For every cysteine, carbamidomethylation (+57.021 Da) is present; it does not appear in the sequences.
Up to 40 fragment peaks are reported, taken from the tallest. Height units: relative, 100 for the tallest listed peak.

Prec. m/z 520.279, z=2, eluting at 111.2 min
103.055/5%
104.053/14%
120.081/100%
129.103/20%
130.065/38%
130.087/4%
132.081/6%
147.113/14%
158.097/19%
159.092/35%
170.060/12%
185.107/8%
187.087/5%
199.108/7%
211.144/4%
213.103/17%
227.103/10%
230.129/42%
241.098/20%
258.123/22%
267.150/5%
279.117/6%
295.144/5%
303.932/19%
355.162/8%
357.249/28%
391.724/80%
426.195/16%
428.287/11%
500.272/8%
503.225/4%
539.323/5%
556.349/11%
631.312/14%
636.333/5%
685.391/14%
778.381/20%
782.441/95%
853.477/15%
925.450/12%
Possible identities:
- WAPEQAPLK - probable
Mods: none; Chemical formula: C49H74N12O13; Calculated monoisotopic mass: 1038.5498 Da; Matched intensity: 57%; Bonds covered: 7 of 8; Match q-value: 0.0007; From protein: Destrin (Dstn, Q9R0P5); Species: Mus musculus; Peptide ends: one end was not made by the enzyme; Order not fixed by the main ion series: P7-L8
Matched peaks:
103.055/5% n/a
104.053/14% n/a
120.081/100% n/a
129.103/20% y1-H2O+
130.065/38% n/a
130.087/4% y1-NH3+
132.081/6% n/a
147.113/14% y1+
158.097/19% n/a
159.092/35% immonium W
170.060/12% n/a
185.107/8% n/a
187.087/5% n/a
199.108/7% int(PE-CO)
211.144/4% int(PL)
213.103/17% n/a
227.103/10% int(PE)
230.129/42% a2+
241.098/20% n/a
258.123/22% b2+
267.150/5% n/a
279.117/6% n/a
295.144/5% n/a
303.932/19% n/a
355.162/8% int(PEQ)
357.249/28% y3+
391.724/80% y7++
426.195/16% int(APEQ)
428.287/11% y4+
500.272/8% n/a
503.225/4% n/a
539.323/5% y5-NH3+
556.349/11% y5+
631.312/14% n/a
636.333/5% int(PEQAPL)
685.391/14% y6+
778.381/20% n/a
782.441/95% y7+
853.477/15% y8+
925.450/12% n/a

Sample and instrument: Taxon: Mus musculus. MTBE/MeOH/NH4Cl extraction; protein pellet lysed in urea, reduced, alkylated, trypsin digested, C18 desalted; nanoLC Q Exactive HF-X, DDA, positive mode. The sample: genotype: wild type; health: healthy. Cleaved with trypsin. These are HCD spectra acquired on Q Exactive HF-X.